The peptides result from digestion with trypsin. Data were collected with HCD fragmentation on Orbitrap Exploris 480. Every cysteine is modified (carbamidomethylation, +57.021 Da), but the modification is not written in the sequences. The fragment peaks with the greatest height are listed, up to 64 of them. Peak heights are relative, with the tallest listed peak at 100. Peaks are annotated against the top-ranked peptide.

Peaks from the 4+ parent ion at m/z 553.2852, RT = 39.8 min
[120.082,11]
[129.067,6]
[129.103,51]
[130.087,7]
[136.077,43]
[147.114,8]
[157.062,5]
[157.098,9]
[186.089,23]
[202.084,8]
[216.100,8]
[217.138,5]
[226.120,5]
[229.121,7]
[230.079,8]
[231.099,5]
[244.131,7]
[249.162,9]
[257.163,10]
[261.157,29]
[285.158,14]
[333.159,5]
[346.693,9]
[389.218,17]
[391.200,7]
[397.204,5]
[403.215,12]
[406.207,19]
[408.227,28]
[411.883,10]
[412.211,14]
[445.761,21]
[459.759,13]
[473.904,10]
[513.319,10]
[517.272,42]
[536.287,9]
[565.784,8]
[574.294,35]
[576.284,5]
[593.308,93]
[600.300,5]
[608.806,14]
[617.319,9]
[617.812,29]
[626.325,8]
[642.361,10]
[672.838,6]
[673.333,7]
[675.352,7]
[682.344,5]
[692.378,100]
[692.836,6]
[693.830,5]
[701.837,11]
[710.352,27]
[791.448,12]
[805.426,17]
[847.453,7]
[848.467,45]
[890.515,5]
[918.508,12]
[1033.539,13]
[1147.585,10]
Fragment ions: 120.082 is F immonium, 129.103 is y1-H2O, 130.087 is y1-NH3, 136.077 is Y immonium, 147.114 is y1, 157.098 is int GV, 186.089 is int QG, 202.084 is int NS, 216.100 is int SQ, 229.121 is int LD, 230.079 is int DN, 244.131 is y2-NH3, 257.163 is b4 2+, 261.157 is y2, 285.158 is int QGV, 333.159 is int GQF, 346.693 is y6 2+, 391.200 is y3-NH3, 403.215 is b6 2+, 408.227 is y3, 412.211 is b10 3+, 459.759 is b7 2+, 473.904 is b12 3+, 513.319 is b4, 517.272 is b8 2+, 536.287 is y4, 565.784 is b9-NH3 2+, 574.294 is b9 2+, 576.284 is y5-NH3, 593.308 is y5, 608.806 is b10-H2O 2+, 617.812 is b10 2+, 642.361 is b5, 672.838 is b11-H2O 2+, 673.333 is b11-NH3 2+, 675.352 is y6-NH3, 692.378 is y6, 701.837 is b12-NH3 2+, 710.352 is b12 2+, 791.448 is y7, 805.426 is b6, 848.467 is y8, 890.515 is a7, 918.508 is b7, 1033.539 is b8, 1147.585 is b9
Call: RKLDEYLDNSQGVVGQFNK
Assignment confidence: very strong, 99%
Could also be: none
Mods: none; Chemical formula: C96H152N28O32; Error: -0.5 ppm; Matched intensity: 85%; Cleavages seen: 15 of 18; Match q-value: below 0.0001; Order not fixed by the main ion series: R1-D4